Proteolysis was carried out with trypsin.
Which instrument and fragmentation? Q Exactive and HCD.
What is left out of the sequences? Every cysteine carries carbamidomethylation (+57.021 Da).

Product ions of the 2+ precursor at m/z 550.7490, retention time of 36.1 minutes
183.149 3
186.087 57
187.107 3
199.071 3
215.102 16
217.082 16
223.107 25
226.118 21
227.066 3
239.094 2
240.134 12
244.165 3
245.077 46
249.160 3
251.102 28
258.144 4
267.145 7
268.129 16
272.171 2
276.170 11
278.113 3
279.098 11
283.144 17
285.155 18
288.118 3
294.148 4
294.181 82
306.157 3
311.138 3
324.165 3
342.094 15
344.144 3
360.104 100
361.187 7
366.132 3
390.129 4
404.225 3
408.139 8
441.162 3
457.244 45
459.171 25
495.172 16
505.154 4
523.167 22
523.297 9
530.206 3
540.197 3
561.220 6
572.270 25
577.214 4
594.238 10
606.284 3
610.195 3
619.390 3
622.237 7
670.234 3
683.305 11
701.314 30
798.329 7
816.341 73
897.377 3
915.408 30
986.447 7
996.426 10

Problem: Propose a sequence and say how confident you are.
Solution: NAVDEDYFK
Probability: 0.99
Other candidates: none

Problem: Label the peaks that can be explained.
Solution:
294.181,y2
457.244,y3
572.270,y4
701.314,y5
816.341,y6
915.408,y7
986.447,y8
186.087,b2
285.155,b3
276.170,y2-H2O
683.305,y5-H2O
798.329,y6-H2O
267.145,b3-H2O
268.129,b3-NH3
187.107,int. VD-CO
215.102,int. VD
217.082,int. DE-CO
227.066,int. DE-H2O
245.077,int. DE
251.102,int. DY-CO
279.098,int. DY
283.144,int. YF-CO
311.138,int. YF
342.094,int. DED-H2O
344.144,int. VDE
360.104,int. DED
390.129,int. EDY-H2O
408.139,int. EDY
459.171,int. VDED
523.167,int. DEDY

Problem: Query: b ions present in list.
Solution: b2 and b3.

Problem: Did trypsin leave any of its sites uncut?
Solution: No, none.

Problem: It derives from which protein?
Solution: Flagellar protofilament ribbon protein-like protein (LMXM_10_1190, E9ANC9), residues 383 to 391.